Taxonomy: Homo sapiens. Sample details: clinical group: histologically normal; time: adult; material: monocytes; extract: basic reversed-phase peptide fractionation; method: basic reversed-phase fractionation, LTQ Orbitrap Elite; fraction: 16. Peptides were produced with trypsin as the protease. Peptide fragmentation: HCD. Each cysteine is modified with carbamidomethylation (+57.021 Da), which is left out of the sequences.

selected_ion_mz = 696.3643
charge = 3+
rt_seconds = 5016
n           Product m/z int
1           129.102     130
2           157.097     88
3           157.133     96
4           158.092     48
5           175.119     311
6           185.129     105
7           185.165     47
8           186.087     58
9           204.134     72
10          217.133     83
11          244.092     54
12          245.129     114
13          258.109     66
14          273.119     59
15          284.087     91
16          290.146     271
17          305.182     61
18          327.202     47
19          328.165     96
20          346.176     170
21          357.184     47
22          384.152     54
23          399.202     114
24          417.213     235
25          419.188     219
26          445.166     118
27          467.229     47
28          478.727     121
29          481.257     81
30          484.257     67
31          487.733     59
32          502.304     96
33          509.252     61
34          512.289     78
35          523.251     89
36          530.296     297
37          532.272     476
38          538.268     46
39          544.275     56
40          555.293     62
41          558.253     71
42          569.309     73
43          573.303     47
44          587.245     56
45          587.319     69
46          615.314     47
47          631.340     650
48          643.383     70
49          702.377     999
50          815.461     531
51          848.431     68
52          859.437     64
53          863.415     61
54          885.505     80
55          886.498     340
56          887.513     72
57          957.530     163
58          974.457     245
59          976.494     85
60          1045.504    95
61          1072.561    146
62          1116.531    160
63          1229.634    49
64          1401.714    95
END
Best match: [Carbamyl]-LPFTALGSGQDAALAVLEDR
Conf.: firm, 99%
Chemical formula: C91H147N25O31
Calculated monoisotopic mass: 2086.0695 Da
Precursor mass error: +0.8 ppm
Cleavages seen: 12 of 19
Precursor neutral mass: 2086.071 Da
Order taken from the database: P2-A5, L6-Q10
Ion assignments: 129.102: a1; 157.097: b1; 157.133: int AL-CO; 158.092: y1-NH3; 175.119: y1; 185.129: int AL; 186.087: int GQ; 217.133: int PF-CO; 244.092: int QD; 245.129: int PF; 258.109: int DAA; 273.119: y2-NH3; 290.146: y2; 327.202: int AALA; 328.165: int PFT-H2O; 346.176: int PFT; 417.213: int PFTA; 419.188: y3; 484.257: b4-H2O; 530.296: int PFTAL; 532.272: y4; 555.293: b5-H2O; 573.303: b5; 587.319: int PFTALG; 631.340: y5; 702.377: y6; 815.461: y7; 886.498: y8; 957.530: y9; 1072.561: y10